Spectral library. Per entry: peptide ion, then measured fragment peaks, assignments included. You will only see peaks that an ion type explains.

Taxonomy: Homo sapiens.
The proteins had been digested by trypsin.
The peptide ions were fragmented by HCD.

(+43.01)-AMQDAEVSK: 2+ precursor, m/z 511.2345
101.071 198 immonium Q
102.055 116 immonium E
104.053 999 immonium M
115.050 197 b1
129.102 295 y1-H2O
130.086 147 y1-NH3
147.113 224 y1
159.076 42 int DA-CO
187.071 123 int DA
187.108 36 int VS
201.087 144 int AE
201.124 49 int EV-CO
216.134 114 y2-H2O
229.118 36 int EV
234.145 652 y2
244.093 130 int QD
246.091 60 b2
260.106 132 int MQ
298.103 80 int DAE-H2O
300.156 31 int AEV
315.130 106 int QDA
316.114 331 int DAE
333.213 333 y3
375.133 69 int MQD
379.688 153 y7-H2O 2+
415.183 54 int DAEV
444.172 174 int QDAE
444.245 55 y4-H2O
446.170 63 int MQDA
462.256 140 y4
515.283 32 y5-H2O
533.293 280 y5
630.309 36 y6-H2O
648.320 561 y6
758.368 107 y7-H2O
759.353 462 y7-NH3
776.380 403 y7
907.420 116 y8
Confidence in the match: confident

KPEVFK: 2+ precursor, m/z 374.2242
120.081 49 immonium F
129.103 407 y1-H2O
130.087 117 y1-NH3
147.113 169 y1
209.129 27 b2-NH3
226.156 49 b2
276.171 29 y2-H2O
294.182 122 y2
310.176 16 y5 2+
326.172 176 int PEV
337.188 30 b3-H2O
338.172 14 b3-NH3
355.199 22 b3
365.712 120 parent-NH3 2+
393.250 113 y3
437.240 47 b4-NH3
454.268 53 b4
473.240 88 int PEVF
504.280 23 y4-H2O
522.292 58 y4
573.338 26 a5
583.322 23 b5-H2O
584.313 59 b5-NH3
601.336 168 b5
619.346 999 y5
Confidence in the match: confident

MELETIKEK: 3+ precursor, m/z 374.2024
129.102 813 y1-H2O
130.086 219 y1-NH3
147.113 351 y1
233.095 472 a2
258.145 316 y2-H2O
261.090 284 b2
276.155 295 y2
309.693 111 y5 2+
365.211 252 y6-H2O 2+
386.239 160 y3-H2O
404.250 663 y3
421.753 102 y7-H2O 2+
430.757 333 y7 2+
472.277 140 int ETIK
486.274 873 y8-H2O 2+
495.281 183 y8 2+
517.335 401 y4
600.372 67 y5-H2O
618.382 999 y5
729.414 226 y6-H2O
747.424 794 y6
Confidence in the match: confident